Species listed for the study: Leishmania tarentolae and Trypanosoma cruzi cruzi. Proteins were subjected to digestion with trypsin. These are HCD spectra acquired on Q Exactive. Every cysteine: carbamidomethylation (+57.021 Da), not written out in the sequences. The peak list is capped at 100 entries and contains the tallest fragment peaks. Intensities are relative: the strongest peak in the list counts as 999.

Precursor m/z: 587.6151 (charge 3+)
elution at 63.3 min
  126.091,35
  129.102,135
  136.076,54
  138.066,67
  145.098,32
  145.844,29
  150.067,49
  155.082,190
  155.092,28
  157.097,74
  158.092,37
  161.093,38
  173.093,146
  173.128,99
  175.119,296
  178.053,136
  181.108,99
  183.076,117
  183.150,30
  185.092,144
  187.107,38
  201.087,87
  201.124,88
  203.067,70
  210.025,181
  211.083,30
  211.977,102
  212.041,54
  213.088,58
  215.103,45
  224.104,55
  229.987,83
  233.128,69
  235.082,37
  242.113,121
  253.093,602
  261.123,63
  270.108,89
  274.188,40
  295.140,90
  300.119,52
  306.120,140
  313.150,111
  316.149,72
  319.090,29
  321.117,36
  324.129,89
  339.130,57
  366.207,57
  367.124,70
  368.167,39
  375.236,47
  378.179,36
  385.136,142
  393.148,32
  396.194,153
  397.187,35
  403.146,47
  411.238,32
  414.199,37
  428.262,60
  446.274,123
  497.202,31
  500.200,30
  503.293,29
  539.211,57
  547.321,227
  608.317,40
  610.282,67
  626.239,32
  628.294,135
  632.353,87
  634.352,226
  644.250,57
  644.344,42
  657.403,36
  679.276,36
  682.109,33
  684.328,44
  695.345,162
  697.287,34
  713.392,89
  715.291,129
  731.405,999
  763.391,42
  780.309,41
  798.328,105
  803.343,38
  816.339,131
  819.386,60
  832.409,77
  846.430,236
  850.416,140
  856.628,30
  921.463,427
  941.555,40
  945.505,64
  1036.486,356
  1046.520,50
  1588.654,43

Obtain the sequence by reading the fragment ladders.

The uncharged mass of the precursor at m/z 587.6151 (3+) is 1759.823 Da.

The y series goes from the C-terminus, and its starting value is water plus a proton (19.018):
y1 175.119: +156.101 = R
y2 274.188: +99.069 = V
y3 375.236: +101.048 = T
y4 446.274: +71.038 = A
y5 547.321: +101.047 = T
y6 634.352: +87.031 = S
y7 731.405: +97.053 = P
y8 846.430: +115.025 = D
y9 945.505: +99.075 = V
The whole peptide (MH+) lies 815.33 above the last y ion, matching residues left unassigned

b series, reading in from the N-terminus, initial value a proton (1.007):
b2 201.087: +200.080 = a mass that would fit A + E
b4 403.146: +202.059 = a mass that would fit A + M, or D + S
b5 500.200: +97.054 = P
b7 644.250: +144.050 = a mass that would fit G + S
b8 715.291: +71.041 = A
b9 816.339: +101.048 = T

Reading, N- to C-terminus: (200.080 Da)(202.059 Da)P(144.050 Da)ATVDPSTATVR (unresolved stretches are given as masses).

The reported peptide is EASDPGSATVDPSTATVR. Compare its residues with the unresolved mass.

200.080 = EA (calculated 200.080)
202.059 = SD (calculated 202.059)
144.050 = GS (calculated 144.053)
Calculated mass 1759.822 Da; observed 1759.823 Da.

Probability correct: 99%
Peak assignments: 731.405 (y7); 175.119 (y1); 846.430 (y8); 547.321 (y5); 634.352 (y6); 173.093 (a2); 385.136 (b4-H2O); 816.339 (b9); 715.291 (b8); 446.274 (y4); 242.113 (internal PGS); 183.076 (b2-H2O); 313.150 (internal PGSA); 798.328 (b9-H2O); 270.108 (b3-H2O); 713.392 (y7-H2O); 201.087 (b2); 316.149 (internal TVD); 945.505 (y9); 428.262 (y4-H2O); 644.250 (b7); 539.211 (b6-H2O); 366.207 (y7++); 224.104 (internal PGS-H2O); 300.119 (internal SDP); 375.236 (y3); 403.146 (b4); 274.188 (y2); 414.199 (internal PGSAT); 158.092 (y1-NH3); 697.287 (b8-H2O); 626.239 (b7-H2O); 500.200 (b5)
Looks chimeric with: HDASMGFGPVR [z=2] - 253.093 (b2); 324.129 (b3); 632.353 (y6); 763.391 (y7); 921.463 (y9); 1036.486 (y10)